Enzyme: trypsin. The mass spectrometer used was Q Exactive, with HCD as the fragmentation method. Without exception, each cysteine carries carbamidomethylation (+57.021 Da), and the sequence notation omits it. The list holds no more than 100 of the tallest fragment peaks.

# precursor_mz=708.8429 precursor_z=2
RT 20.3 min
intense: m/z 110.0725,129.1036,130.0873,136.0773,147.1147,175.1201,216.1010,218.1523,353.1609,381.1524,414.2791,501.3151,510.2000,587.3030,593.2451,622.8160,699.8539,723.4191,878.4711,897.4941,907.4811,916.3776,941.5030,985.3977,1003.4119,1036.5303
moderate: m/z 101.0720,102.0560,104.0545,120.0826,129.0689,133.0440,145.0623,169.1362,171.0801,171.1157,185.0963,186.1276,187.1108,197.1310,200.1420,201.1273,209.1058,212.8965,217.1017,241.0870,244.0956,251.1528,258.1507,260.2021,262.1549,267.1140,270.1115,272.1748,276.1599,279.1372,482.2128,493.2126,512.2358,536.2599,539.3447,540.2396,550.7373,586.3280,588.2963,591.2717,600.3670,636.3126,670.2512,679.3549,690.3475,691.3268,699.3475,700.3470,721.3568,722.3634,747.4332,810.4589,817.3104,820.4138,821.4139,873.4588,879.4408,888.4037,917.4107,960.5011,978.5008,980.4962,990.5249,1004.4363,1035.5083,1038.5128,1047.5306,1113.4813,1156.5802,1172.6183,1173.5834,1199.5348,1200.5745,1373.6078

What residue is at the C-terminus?
Lysine (K).

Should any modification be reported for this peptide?
None.

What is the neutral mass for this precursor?
1415.671 Da = 2 × (m/z − 1.00728).

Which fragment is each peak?
immonium E 102.0560; immonium H 110.0725; immonium F 120.0826; y(1)-H2O 129.1036; y(1)-NH3 130.0873; immonium C(cam) 133.0440; a(2) 145.0623; y(1) 147.1147; y(2)-H2O 200.1420; y(2)-NH3 201.1273; a(3) 216.1010; a(3) iso1 217.1017; y(2) 218.1523; b(3) 244.0956; a(4) 353.1609; b(4) 381.1524; y(4) 414.2791; y(5) 501.3151; b(5) 510.2000; b(10)^2+ 550.7373; y(10)^2+ 587.3030; b(11)-H2O^2+ 591.2717; y(6) 600.3670; y(11)^2+ 622.8160; y(7) 747.4332; b(7) 817.3104; y(8) 907.4811; b(8) 916.3776; b(9)-H2O 985.3977; b(9) 1003.4119; y(9) 1036.5303; y(10)-NH3 1156.5802; y(10) 1173.5834; b(11) 1199.5348

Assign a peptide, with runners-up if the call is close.
GDAHECFVSPVAK 99%

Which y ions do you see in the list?
y1, y2, y4, y5, y6, y7, y8, y9, y10 and y11.